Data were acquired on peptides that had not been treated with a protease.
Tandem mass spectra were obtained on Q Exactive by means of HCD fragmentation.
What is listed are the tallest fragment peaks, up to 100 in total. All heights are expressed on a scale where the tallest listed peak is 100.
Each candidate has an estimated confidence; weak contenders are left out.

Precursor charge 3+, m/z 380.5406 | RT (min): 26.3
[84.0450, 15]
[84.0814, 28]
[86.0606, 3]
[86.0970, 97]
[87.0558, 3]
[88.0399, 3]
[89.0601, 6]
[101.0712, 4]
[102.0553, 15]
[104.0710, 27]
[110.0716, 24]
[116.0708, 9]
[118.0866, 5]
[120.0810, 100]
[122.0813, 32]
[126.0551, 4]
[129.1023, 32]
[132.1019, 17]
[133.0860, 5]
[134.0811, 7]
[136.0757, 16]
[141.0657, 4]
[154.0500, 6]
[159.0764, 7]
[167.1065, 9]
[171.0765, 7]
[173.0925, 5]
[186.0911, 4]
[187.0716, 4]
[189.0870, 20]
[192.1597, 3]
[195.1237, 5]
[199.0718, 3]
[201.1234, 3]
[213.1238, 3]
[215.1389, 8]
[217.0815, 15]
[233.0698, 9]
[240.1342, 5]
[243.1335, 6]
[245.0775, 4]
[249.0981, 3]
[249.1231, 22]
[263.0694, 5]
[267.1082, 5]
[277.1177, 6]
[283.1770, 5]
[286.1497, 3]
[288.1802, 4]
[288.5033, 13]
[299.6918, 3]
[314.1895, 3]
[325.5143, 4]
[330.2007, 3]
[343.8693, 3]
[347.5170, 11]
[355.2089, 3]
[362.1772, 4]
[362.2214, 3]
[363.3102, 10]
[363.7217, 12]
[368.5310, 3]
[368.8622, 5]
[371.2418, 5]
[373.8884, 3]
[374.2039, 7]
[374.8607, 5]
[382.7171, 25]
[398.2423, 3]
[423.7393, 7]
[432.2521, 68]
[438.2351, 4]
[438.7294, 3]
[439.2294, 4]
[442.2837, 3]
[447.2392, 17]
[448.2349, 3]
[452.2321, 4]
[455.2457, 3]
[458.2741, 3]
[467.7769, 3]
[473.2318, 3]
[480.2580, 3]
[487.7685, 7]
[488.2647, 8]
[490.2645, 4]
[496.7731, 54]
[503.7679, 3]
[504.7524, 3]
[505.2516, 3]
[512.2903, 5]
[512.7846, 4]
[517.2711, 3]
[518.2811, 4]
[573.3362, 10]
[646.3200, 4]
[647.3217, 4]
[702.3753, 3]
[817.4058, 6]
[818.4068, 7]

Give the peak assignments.
y1 +V 118.09
y3 +PR 371.24
y4 +A 442.28
y5²⁺ +R 299.69
y6²⁺ +Q 363.72
y7²⁺ +H 432.25
y7³⁺ 288.50
y8²⁺ +E 496.77
b2 +FE 277.12
y6-NH3²⁺ 355.21
y7-NH3²⁺ 423.74
y8-H2O²⁺ 487.77
y8-NH3²⁺ 488.26
a2 249.12
parent-NH3³⁺ 374.86
imm(E-H2O) 84.05
imm(Q) 101.07
imm(E) 102.06
imm(H) 110.07
imm(F) 120.08

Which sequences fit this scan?
FEHQRAPRV
Confidence: near certain, 99%
Not ruled out: none